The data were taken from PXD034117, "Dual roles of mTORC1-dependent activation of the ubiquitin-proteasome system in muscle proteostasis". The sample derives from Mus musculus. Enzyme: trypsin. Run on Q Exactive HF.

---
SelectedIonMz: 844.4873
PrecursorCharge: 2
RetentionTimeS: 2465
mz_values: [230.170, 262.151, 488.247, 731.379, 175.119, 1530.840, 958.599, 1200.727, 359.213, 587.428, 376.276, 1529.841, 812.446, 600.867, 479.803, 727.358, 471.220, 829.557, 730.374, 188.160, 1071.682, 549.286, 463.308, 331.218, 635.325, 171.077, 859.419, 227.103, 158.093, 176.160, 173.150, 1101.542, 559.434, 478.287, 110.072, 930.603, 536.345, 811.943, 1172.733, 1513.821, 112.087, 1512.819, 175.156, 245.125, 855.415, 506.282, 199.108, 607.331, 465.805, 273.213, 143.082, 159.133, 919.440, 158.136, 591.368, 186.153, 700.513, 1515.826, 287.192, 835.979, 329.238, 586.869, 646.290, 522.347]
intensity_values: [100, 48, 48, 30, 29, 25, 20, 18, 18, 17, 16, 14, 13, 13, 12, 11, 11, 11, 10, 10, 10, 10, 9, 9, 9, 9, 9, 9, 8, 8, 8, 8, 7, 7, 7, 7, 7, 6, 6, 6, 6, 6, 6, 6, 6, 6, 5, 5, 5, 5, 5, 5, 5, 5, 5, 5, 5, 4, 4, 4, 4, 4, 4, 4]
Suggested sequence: [+229.1629]-K[+229.1629]LEELEPESR, probability 0.99
PTMs: a TMT 6/10/11-plex tag on the N-terminus and a TMT 6/10/11-plex tag on K1
Chemical formula: C68[13C]8H128N16[15N]2O24
Calculated mass: 1686.9558 Da
Mass error: +2.5 ppm
Explained intensity: 54%
Bonds covered: 8 of 9
Source protein: Large ribosomal subunit protein mL54 (Mrpl54, Q9CPW3)
Taxon: Mus musculus
Identified fragments: 112.087 [imm R-NH3], 158.093 [y1-NH3], 175.119 [y1], 230.170 [whole tag], 245.125 [y2-NH3], 262.151 [y2], 471.220 [y4-NH3], 488.247 [y4], 536.345 [b5 2+], 559.434 [a1], 587.428 [b1], 600.867 [b6 2+], 700.513 [b2], 730.374 [y6], 829.557 [b3], 835.979 [p-NH3 2+], 859.419 [y7], 930.603 [a4], 958.599 [b4], 1071.682 [b5], 1101.542 [y9], 1172.733 [a6], 1200.727 [b6]